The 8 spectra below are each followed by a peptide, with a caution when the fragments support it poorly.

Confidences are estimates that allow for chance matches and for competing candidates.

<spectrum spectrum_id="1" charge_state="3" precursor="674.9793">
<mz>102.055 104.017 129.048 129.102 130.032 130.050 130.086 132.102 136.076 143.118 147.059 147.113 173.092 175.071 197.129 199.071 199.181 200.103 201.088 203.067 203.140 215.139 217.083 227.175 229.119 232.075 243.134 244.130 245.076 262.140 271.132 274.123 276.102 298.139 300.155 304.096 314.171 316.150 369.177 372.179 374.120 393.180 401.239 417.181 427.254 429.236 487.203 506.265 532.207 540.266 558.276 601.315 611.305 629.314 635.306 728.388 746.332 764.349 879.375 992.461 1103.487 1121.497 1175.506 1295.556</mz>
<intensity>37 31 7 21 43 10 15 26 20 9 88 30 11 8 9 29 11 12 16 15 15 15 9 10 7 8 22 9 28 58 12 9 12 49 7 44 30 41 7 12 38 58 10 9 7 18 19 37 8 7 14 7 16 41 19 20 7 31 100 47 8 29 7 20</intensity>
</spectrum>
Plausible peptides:
1) N[+0.9840]SLIEAVC[+71.0371]ELDEELMDK (prob. 90%)
Organism: Bacillus subtilis
Labelled peaks:
102.06 immonium E
129.10 y1-H2O+
130.09 y1-NH3+
147.11 y1+
173.09 internal EA-CO
175.07 a2+
199.18 internal LI-CO
201.09 internal EA
203.07 b2+
215.14 internal IE-CO
217.08 internal DE-CO
227.18 internal LI
229.12 internal LD
243.13 internal IE
244.13 y2-H2O+
245.08 internal DE
262.14 y2+
274.12 internal VC[+71.0371]
276.10 internal C[+71.0371]E-CO
298.14 b3-H2O+
300.16 internal EAV
304.10 internal C[+71.0371]E
314.17 internal IEA
316.15 b3+
372.18 internal EEL
374.12 internal DEE
393.18 y3+
401.24 a4+
417.18 internal C[+71.0371]EL
427.25 internal LIEA
429.24 b4+
487.20 internal ELDE
506.27 y4+
532.21 internal C[+71.0371]ELD
540.27 b5-H2O+
558.28 b5+
601.32 a6+
611.31 b6-H2O+
629.31 b6+
635.31 y5+
728.39 b7+
746.33 y6-H2O+
764.35 y6+
879.38 y7+
992.46 y8+
1103.49 y9-H2O+
1121.50 y9+
1295.56 y10+

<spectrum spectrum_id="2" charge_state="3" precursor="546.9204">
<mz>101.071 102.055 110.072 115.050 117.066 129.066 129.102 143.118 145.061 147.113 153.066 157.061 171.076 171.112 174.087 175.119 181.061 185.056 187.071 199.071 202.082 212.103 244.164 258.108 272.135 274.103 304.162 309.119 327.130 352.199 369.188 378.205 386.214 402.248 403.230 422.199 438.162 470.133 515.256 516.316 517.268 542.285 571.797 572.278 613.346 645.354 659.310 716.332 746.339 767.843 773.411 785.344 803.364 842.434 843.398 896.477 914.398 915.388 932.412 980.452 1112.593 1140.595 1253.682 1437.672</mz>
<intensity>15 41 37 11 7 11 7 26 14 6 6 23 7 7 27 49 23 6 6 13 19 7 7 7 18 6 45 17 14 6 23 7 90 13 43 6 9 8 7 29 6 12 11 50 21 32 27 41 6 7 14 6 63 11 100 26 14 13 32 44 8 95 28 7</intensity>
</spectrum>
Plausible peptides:
1) NSDQTIHPNDD(+14.02)VNR (prob. 35%)
2) anything else (prob. 65%)
Labelled peaks:
101.07 immonium Q
110.07 immonium H
174.09 a2+
175.12 y1+
185.06 b2-NH3+
202.08 b2+
272.14 y2-NH3+
327.13 internal PND
352.20 internal TIH
422.20 y7++
517.27 y4+
659.31 b6+
746.34 y6+
843.40 y7+
980.45 y8+
1437.67 y12+

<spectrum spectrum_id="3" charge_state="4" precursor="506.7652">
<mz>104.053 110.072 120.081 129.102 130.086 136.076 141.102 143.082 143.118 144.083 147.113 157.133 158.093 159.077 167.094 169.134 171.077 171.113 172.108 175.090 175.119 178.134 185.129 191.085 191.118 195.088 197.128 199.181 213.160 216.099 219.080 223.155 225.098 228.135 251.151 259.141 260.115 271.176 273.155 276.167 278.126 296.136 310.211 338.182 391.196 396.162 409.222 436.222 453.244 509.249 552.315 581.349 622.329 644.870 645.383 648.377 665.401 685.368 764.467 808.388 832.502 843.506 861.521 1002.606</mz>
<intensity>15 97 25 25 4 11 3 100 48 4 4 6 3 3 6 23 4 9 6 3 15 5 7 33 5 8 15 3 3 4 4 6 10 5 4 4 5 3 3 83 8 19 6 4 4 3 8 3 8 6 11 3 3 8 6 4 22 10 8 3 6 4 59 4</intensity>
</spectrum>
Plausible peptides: unidentified

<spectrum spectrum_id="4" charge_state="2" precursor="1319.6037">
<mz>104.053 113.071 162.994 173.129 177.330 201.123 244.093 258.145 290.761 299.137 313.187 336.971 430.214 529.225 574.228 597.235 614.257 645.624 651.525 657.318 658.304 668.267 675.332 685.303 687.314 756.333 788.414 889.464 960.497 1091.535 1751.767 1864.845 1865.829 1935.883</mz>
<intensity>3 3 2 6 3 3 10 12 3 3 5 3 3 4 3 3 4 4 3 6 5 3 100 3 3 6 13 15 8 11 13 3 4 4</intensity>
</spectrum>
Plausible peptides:
1) SIGMQDAAIDEN(-17.03)GYVMATLPSNTEK (prob. 35%)
2) anything else (prob. 65%)
Labelled peaks:
104.05 immonium M
173.13 a2+
201.12 b2+
244.09 internal QD
258.15 b3+
430.21 internal IGMQ
529.23 internal PSNTE
614.26 b6-H2O+
657.32 y6-H2O+
658.30 y6-NH3+
675.33 y6+
685.30 b7-H2O+
756.33 b8-H2O+
788.41 y7+
889.46 y8+
960.50 y9+
1091.54 y10+
1751.77 y16+
1864.85 y17+
1935.88 y18+

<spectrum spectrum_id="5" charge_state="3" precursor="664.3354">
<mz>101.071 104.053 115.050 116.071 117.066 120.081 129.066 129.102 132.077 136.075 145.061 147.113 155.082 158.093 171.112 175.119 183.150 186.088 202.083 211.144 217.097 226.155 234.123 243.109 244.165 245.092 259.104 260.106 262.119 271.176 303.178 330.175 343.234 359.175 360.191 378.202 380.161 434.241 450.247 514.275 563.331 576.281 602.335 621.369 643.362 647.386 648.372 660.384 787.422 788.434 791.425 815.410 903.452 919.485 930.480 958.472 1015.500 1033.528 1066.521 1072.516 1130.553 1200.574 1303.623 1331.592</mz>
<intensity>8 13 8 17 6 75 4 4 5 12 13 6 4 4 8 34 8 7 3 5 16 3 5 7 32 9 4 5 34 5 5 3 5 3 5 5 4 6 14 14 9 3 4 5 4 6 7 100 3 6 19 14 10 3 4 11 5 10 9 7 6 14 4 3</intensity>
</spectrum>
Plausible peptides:
1) SGGGVRPGFE(+14.02)GGQMPLFQR (prob. 90%)
Matched intensity: 63%
Backbone bonds with an ion: 14 of 18
Organism: Bacillus subtilis
Labelled peaks:
101.07 immonium Q
104.05 immonium M
115.05 internal GG
117.07 a2+
120.08 immonium F
145.06 b2+
155.08 internal PG
158.09 y1-NH3+
175.12 y1+
183.15 internal PL-CO
186.09 internal GQ
202.08 b3+
211.14 internal PL
243.11 internal GGQ
259.10 b4+
260.11 internal QM
303.18 y2+
450.25 y3+
514.28 b6+
563.33 y4+
643.36 y5-NH3+
660.38 y5+
787.42 a9+
791.43 y6+
815.41 b9+
919.49 y7+
930.48 a10+
958.47 b10+
1015.50 b11+
1033.53 y9+
1072.52 b12+
1200.57 b13+

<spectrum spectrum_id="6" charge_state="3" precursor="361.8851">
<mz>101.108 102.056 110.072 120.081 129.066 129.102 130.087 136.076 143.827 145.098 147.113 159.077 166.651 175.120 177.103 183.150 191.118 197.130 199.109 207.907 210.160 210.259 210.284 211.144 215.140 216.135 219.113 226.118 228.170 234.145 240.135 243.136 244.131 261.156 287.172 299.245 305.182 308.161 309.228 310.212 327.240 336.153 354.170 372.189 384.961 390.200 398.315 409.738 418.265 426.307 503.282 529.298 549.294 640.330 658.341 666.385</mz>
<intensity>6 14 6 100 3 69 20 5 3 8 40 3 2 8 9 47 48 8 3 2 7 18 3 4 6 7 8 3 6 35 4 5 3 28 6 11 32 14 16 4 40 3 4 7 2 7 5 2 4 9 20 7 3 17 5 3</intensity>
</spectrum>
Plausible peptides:
1) KVVVEE(-18.01)IASK (prob. 55%)
2) KVVVE(-18.01)EIASK (prob. 35%)
Too few site-determining ions to place the modification firmly.
Organism: Bacillus subtilis
Labelled peaks (best match):
101.11 a1+
102.06 immonium E
129.10 y1-H2O+
130.09 y1-NH3+
147.11 y1+
210.16 b2-H2O+
211.14 b2-NH3+
216.14 y2-H2O+
228.17 b2+
234.15 y2+
287.17 y3-H2O+
299.25 a3+
305.18 y3+
309.23 b3-H2O+
310.21 b3-NH3+
327.24 b3+
398.32 a4+
418.27 y4+
426.31 b4+
529.30 y5+
640.33 y6-H2O+
658.34 y6+
666.39 b6+

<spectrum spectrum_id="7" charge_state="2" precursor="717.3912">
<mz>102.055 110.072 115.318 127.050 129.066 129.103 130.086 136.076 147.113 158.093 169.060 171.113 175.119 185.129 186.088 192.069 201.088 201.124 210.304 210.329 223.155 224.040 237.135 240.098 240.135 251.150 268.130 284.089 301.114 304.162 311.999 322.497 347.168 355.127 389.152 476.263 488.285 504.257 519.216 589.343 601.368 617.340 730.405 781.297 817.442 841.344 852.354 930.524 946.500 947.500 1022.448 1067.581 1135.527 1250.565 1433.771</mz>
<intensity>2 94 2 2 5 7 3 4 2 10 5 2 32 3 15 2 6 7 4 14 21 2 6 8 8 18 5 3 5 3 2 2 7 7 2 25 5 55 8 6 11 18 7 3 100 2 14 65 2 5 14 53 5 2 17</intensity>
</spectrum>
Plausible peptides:
1) D(-18.01)GLVHISELALER (prob. 85%)
2) anything else (prob. 15%)
Matched intensity: 78%
Backbone bonds with an ion: 9 of 12
Organism: Bacillus subtilis
Labelled peaks:
102.06 immonium E
110.07 immonium H
127.05 a2+
158.09 y1-NH3+
171.11 internal GL
175.12 y1+
185.13 internal LA
201.12 internal IS
223.16 internal HI-CO
237.14 internal VH
240.14 a3+
251.15 internal HI
268.13 b3+
304.16 y2+
476.26 a5+
488.29 y4+
504.26 b5+
589.34 a6+
601.37 y5+
617.34 b6+
730.41 y6+
817.44 y7+
930.52 y8+
946.50 b9+
1067.58 y9+
1433.77 prec+

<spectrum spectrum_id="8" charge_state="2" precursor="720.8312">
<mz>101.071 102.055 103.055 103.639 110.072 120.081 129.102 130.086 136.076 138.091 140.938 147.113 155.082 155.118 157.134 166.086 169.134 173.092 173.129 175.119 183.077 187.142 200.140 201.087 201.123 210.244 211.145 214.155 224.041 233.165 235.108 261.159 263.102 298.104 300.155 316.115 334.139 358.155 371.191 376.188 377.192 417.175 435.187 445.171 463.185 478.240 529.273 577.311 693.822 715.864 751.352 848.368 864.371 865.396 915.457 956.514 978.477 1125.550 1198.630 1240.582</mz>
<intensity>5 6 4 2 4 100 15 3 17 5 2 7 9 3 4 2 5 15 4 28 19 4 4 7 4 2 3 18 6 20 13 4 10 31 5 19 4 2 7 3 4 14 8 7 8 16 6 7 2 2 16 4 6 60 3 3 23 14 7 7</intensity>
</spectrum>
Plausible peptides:
1) EADFINC[+71.0371]VTW[+15.9949]R (prob. 40%)
2) anything else (prob. 60%)
Labelled peaks:
102.06 a1+
120.08 immonium F
173.09 a2+
173.13 internal VT-CO
175.12 y1+
183.08 b2-H2O+
201.09 b2+
201.12 internal VT
233.17 internal FI-CO
235.11 internal DF-CO
261.16 internal FI
263.10 internal DF
298.10 b3-H2O+
316.12 b3+
334.14 internal ADF
376.19 y5++
377.19 y2+
435.19 a4+
445.17 b4-H2O+
463.19 b4+
478.24 y3+
577.31 y4+
751.35 y5+
848.37 y6-NH3+
864.37 b7+
865.40 y6+
978.48 y7+
1125.55 y8+
1240.58 y9+

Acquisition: In terms of species, the sample is from Bacillus subtilis subsp. subtilis str. 168. Digestion was done with trypsin. Data acquired on Q Exactive.